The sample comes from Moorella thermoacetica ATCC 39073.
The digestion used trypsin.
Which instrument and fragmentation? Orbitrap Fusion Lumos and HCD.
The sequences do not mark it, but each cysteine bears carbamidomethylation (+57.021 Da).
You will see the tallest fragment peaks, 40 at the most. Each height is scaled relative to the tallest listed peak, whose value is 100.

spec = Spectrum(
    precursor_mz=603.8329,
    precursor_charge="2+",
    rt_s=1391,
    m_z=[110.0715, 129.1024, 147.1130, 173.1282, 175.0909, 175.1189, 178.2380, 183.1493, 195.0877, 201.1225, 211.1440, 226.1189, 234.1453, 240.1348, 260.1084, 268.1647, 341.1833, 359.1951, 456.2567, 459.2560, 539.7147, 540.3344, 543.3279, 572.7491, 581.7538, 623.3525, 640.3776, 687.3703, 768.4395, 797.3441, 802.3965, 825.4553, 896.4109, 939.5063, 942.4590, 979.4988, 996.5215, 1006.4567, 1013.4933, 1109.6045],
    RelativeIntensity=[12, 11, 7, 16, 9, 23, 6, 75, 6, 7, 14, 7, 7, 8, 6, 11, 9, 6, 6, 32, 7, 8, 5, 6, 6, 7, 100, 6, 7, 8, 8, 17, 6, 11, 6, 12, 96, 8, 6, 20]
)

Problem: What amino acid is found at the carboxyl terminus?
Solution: Residue: arginine (R).

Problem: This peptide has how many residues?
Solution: 12 amino acid residues.

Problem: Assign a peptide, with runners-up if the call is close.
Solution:
1. PIGNGQPGPITR [0.99]

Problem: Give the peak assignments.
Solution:
y1	175.1189
y5	543.3279
y6	640.3776
y7	768.4395
y8	825.4553
y9	939.5063
y10	996.5215
y11	1109.6045
b2	211.1440
b3	268.1647
y6-NH3	623.3525
y10-NH3	979.4988
a2	183.1493
int(QP)	226.1189